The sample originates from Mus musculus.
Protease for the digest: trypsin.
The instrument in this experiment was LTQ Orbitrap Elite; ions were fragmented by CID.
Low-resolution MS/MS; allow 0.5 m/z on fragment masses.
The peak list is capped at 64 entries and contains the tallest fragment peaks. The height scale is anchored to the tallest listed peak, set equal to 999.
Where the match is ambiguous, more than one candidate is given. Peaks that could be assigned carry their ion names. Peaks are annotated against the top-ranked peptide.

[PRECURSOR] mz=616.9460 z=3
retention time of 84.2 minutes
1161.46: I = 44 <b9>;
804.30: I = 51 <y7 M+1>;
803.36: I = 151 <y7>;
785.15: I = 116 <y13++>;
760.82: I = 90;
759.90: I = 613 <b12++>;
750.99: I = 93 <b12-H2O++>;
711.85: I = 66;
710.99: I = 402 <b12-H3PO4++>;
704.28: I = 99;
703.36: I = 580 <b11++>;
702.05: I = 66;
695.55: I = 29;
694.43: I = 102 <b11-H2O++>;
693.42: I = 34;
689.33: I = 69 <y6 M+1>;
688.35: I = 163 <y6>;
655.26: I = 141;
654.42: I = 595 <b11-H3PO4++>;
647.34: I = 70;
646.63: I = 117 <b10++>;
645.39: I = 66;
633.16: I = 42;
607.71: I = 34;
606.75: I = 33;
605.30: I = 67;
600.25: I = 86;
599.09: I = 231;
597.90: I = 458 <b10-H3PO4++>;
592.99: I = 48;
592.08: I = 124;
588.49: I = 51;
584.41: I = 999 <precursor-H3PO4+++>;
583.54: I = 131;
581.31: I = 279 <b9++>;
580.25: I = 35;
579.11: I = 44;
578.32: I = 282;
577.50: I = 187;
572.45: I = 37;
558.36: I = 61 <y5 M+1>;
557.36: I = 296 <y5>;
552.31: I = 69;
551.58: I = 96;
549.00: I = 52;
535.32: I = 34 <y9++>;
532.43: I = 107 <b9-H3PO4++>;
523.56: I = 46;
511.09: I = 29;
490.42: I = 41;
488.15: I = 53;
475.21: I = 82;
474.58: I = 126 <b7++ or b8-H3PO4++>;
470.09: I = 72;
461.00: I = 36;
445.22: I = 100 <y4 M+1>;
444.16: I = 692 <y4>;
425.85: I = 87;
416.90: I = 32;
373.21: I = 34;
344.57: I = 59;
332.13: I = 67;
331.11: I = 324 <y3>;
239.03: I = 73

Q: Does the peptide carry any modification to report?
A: Yes, it is modified: phosphorylation on S1 and phosphorylation on S7.

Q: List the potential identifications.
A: S[+79.9663]LDRLDS[+79.9663]VDMLLPSK
Confidence: 99%

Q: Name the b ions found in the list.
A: b9, b10, b11 and b12.

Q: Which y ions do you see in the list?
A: y3, y4, y5, y6, y7, y9 and y13.